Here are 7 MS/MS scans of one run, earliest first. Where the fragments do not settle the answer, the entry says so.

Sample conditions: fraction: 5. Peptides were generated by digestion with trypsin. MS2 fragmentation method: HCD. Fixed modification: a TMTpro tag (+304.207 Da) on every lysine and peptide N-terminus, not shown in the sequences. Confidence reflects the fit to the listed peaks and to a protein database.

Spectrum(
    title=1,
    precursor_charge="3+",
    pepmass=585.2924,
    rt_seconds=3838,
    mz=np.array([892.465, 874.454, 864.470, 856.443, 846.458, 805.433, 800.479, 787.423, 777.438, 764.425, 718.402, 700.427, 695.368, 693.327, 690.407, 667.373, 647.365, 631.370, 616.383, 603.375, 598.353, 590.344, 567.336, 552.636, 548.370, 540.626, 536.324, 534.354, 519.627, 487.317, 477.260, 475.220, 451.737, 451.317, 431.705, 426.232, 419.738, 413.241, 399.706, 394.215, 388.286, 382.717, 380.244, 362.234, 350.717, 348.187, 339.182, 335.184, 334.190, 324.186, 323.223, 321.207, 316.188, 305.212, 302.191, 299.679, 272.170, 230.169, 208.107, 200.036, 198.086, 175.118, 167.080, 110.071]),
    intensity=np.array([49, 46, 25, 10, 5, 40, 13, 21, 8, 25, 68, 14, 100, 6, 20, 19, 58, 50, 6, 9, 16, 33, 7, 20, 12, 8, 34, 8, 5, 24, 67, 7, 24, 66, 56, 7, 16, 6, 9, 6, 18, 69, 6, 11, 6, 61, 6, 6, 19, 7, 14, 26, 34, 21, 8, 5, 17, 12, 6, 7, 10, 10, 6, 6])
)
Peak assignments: 451.317 y1 +K, 598.353 y2 +M[Oxidation], 299.679 y2^2+, 431.705 y4^2+ +PS[Phospho], 475.220 y5^2+ +S, 362.234 b1 +G, 477.260 b2 +D, 590.344 b3 +L, 647.365 b4 +G, 718.402 b5 +A, 805.433 b6 +S, 892.465 b7 +S, 534.354 y2-64, 667.373 y3-98, 334.190 y3-98^2+, 764.425 y4-98, 382.717 y4-98^2+, 399.706 y4-64^2+, 426.232 y5-98^2+, 787.423 b6-18, 874.454 b7-18, 690.407 a5, 777.438 a6, 864.470 a7, 552.636 precursor-98^3+, 305.212 cleaved tag
Proposed peptide: GDLGASSPS[Phospho]M[Oxidation]K
Probability: 0.99
Competing matches: none close
Calculated mass: 1752.8614 Da; Precursor mass error: -3.5 ppm; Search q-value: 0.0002; Residues whose order the peaks leave open: P8-S9

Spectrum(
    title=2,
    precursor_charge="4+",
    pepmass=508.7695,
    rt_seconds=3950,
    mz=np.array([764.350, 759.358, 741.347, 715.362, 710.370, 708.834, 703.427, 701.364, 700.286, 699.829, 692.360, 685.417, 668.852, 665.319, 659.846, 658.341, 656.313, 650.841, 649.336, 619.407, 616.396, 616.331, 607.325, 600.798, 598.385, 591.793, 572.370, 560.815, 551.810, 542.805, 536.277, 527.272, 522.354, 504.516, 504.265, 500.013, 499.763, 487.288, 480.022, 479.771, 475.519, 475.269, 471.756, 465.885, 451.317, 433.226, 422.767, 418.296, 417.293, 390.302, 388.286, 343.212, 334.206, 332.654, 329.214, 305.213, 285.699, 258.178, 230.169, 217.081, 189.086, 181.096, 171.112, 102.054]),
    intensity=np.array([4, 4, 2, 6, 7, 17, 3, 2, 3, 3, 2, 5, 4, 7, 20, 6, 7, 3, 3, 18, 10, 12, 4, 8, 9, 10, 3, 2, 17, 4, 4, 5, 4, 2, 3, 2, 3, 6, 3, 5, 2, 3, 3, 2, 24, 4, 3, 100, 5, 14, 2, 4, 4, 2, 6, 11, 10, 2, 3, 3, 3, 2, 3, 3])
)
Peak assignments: 451.317 y1 +K, 522.354 y2 +A, 619.407 y3 +P, 471.756 y5^2+ +RS[Phospho], 536.277 y6^2+ +E, 600.798 y7^2+ +E, 665.319 y8^2+ +E, 708.834 y9^2+ +S, 759.358 y10^2+ +T, 418.296 b1 +L, 616.396 b3 +PT, 703.427 b4 +S, 422.767 y5-98^2+, 487.288 y6-98^2+, 527.272 y6-18^2+, 551.810 y7-98^2+, 591.793 y7-18^2+, 616.331 y8-98^2+, 656.313 y8-18^2+, 659.846 y9-98^2+, 699.829 y9-18^2+, 710.370 y10-98^2+, 598.385 b3-18, 685.417 b4-18, 658.341 b9-98^2+, 390.302 a1, 504.265 precursor-18^4+, 504.516 precursor-17^4+, 189.086 TS internal, 217.081 SE internal, 102.054 immonium E, 305.213 cleaved tag
Proposed peptide: LPTSEEERS[Phospho]PAK
Probability: 0.99
Competing matches: none close
Calculated mass: 2031.0535 Da; Precursor mass error: -2.3 ppm; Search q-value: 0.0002; Residues whose order the peaks leave open: R8-S9

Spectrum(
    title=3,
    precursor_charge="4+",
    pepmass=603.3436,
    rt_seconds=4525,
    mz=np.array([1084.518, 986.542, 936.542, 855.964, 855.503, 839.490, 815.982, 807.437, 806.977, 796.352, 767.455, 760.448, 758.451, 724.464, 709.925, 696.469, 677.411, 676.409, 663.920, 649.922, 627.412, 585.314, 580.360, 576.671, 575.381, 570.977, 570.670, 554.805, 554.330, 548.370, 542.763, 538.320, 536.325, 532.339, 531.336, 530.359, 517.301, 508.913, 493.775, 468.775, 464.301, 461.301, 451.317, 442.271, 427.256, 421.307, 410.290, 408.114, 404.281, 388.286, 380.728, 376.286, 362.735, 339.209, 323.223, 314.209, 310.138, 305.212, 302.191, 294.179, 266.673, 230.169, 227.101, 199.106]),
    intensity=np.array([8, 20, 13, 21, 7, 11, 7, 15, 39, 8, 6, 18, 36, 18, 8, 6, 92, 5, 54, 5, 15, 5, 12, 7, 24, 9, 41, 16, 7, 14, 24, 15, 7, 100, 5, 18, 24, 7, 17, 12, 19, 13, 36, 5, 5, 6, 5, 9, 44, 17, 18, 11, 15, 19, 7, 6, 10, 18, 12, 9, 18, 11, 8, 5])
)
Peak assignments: 451.317 y1 +K, 580.360 y2 +E, 677.411 y3 +P, 339.209 y3^2+, 1084.518 y6 +PET[Phospho], 542.763 y6^2+, 807.437 y8^2+ +PK, 855.964 y9^2+ +P, 570.977 y9^3+, 404.281 b1 +V, 532.339 b2 +Q, 663.920 b7^2+, 760.448 y4-98, 380.728 y4-98^2+, 986.542 y6-98, 493.775 y6-98^2+, 709.925 y7-98^2+, 758.451 y8-98^2+, 806.977 y9-98^2+, 855.503 y10-98^2+, 376.286 a1, 575.381 a3, 199.106 PE-28 internal, 227.101 PE internal, 408.114 PET[Phospho] internal, 530.359 PK internal, 627.412 PPK internal, 724.464 PPPK internal, 305.212 cleaved tag
Proposed peptide: VQAPPPKPET[Phospho]PEK
Probability: 0.99
Competing matches: none close
Calculated mass: 2409.3490 Da; Precursor mass error: -1.6 ppm; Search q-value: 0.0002; Residues whose order the peaks leave open: A3-P4, P6-K7, P8-T10

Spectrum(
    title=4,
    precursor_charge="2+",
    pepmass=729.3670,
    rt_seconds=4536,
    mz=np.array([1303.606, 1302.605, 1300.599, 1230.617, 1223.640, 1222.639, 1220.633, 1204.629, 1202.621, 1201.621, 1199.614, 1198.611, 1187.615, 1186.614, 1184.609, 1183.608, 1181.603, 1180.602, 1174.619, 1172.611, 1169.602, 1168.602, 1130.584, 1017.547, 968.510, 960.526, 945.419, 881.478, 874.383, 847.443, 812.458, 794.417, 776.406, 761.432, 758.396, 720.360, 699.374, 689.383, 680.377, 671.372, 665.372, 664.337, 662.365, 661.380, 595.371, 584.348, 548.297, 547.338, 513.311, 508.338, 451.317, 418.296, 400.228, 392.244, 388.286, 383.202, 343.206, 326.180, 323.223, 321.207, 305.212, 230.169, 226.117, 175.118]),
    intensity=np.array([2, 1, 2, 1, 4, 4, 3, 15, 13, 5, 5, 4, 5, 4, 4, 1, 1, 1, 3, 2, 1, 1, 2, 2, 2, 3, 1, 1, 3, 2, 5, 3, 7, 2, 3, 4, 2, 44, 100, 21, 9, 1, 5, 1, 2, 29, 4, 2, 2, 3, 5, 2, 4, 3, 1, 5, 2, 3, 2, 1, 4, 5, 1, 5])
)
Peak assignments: 175.118 y1 +R, 343.206 y3 +PA, 400.228 y4 +G, 513.311 y5 +L, 584.348 y6 +A, 699.374 y7 +D, 812.458 y8 +L, 392.244 b1 +S, 874.383 b5, 945.419 b6 +A, 326.180 y3-17, 383.202 y4-17, 881.478 y9-98, 968.510 y10-98, 548.297 b3-98, 661.380 b4-98, 776.406 b5-98, 847.443 b6-98, 960.526 b7-98, 1017.547 b8-98, 680.377 precursor-98^2+, 720.360 precursor-18^2+, 226.117 GPA internal, 305.212 cleaved tag
Proposed peptide: SSS[Phospho]LDALGPAR
Probability: 0.80
Competing matches: SS[Phospho]SLDALGPAR (0.20)
These differ only in where the modification sits.

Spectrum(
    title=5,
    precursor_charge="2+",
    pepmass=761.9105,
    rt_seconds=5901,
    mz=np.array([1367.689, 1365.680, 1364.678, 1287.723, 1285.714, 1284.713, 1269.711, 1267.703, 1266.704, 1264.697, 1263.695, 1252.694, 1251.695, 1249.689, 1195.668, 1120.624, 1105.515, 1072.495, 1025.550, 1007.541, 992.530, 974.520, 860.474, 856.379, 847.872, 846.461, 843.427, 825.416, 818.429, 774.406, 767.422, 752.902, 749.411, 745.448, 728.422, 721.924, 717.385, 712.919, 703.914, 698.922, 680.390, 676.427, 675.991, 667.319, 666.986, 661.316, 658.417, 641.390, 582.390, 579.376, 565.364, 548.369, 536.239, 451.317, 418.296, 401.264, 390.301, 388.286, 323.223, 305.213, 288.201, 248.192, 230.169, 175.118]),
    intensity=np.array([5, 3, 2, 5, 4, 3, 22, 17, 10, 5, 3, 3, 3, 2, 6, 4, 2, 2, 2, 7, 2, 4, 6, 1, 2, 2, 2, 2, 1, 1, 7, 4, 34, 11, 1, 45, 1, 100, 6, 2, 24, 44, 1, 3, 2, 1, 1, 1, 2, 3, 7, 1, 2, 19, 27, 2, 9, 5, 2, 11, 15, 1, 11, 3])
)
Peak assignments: 451.317 y1 +K, 579.376 y2 +Q, 676.427 y3 +P, 843.427 y4 +S[Phospho], 1105.515 y6 +FD, 418.296 b1 +L, 565.364 b2 +F, 680.390 b3 +D, 1072.495 b6 +S[Phospho]PQ, 658.417 y3-18, 745.448 y4-98, 825.416 y4-18, 860.474 y5-98, 1007.541 y6-98, 749.411 b4-98, 846.461 b5-98, 974.520 b6-98, 390.301 a1, 712.919 precursor-98^2+, 752.902 precursor-18^2+, 305.213 cleaved tag
Proposed peptide: LFDS[Phospho]PQK
Probability: 0.99
Competing matches: none close
Calculated mass: 1521.8089 Da; Precursor mass error: -1.6 ppm; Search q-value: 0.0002; Residues whose order the peaks leave open: none

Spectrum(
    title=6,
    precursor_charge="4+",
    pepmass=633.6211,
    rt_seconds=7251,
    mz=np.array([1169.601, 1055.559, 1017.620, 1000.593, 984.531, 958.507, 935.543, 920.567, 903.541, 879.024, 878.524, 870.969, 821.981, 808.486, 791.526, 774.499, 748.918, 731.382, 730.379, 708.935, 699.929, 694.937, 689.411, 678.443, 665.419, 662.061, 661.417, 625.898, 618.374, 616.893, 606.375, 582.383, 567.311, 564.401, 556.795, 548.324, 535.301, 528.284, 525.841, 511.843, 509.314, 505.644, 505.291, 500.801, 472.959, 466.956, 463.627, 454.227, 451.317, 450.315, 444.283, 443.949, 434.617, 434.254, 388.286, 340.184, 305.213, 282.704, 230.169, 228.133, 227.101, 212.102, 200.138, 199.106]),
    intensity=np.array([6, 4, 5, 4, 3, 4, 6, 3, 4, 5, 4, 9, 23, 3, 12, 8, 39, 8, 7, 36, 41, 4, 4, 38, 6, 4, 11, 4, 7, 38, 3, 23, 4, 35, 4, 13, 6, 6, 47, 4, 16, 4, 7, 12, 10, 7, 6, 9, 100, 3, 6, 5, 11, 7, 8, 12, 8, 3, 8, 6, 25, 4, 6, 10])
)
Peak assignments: 451.317 y1 +K, 564.401 y2 +L, 282.704 y2^2+, 678.443 y3 +N, 791.526 y4 +L, 920.567 y5 +E, 1017.620 y6 +P, 509.314 y6^2+, 434.254 b1 +E, 505.291 b2 +A, 618.374 b3 +L, 525.841 b4^2+ +K, 582.383 b5^2+ +I, 870.969 b10^2+, 984.531 b12^2+ +LN, 661.417 y3-17, 774.499 y4-17, 903.541 y5-17, 1000.593 y6-17, 500.801 y6-17^2+, 616.893 b6-98^2+, 665.419 b7-98^2+, 708.935 b8-98^2+, 748.918 b8-18^2+, 821.981 b10-98^2+, 878.524 b11-98^2+, 935.543 b12-98^2+, 199.106 PE-28 internal, 200.138 LN-28 internal, 227.101 PE internal, 228.133 LN internal, 340.184 PEL internal, 454.227 PELN internal, 567.311 PELNL internal, 305.213 cleaved tag, 879.024 b11-98^2+ 13C
Proposed peptide: EALKIS[Phospho]PSPELNLK
Probability: 0.95
Competing matches: none close
Calculated mass: 2530.4593 Da; Precursor mass error: -1.6 ppm; Residues whose order the peaks leave open: S6-S8

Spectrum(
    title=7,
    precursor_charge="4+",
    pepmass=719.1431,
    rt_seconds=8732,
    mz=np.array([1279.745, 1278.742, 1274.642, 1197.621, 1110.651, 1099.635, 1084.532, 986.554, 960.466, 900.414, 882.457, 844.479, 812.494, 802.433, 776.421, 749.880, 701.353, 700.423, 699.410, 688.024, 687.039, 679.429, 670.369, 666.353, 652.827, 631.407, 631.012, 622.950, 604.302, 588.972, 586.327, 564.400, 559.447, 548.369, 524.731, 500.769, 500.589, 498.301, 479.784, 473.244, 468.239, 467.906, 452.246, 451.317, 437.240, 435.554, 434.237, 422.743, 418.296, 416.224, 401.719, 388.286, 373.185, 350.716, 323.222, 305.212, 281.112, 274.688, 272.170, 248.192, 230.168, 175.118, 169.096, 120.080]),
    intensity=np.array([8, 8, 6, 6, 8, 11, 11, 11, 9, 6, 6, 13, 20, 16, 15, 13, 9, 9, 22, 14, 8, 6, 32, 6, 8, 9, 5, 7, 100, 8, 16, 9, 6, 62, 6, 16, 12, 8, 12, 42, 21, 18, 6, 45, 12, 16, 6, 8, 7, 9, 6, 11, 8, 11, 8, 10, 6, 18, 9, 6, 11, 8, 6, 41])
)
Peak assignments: 175.118 y1 +R, 416.224 y4 +PSG, 473.244 y5 +G, 586.327 y6 +L, 699.410 y7 +L, 812.494 y8 +L, 1110.651 y11 +ANL, 1278.742 y13 +PA, 900.414 b4, 604.302 b7^2+ +PPL, 652.827 b8^2+ +P, 701.353 b9^2+ +P, 749.880 b10^2+ +P, 882.457 b13^2+ +PPA, 802.433 b4-98, 401.719 b4-98^2+, 434.237 PPPAA internal, 305.212 cleaved tag, 1279.745 y13 13C
Proposed peptide: ERET[Phospho]PPLPPPPPAANLLLLGPSGR
Probability: 0.90
Competing matches: none close
Calculated mass: 2872.5537 Da; Precursor mass error: -3.6 ppm; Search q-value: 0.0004; Residues whose order the peaks leave open: E1-T4, P5-L7, P12-A13, A14-L16, P21-G23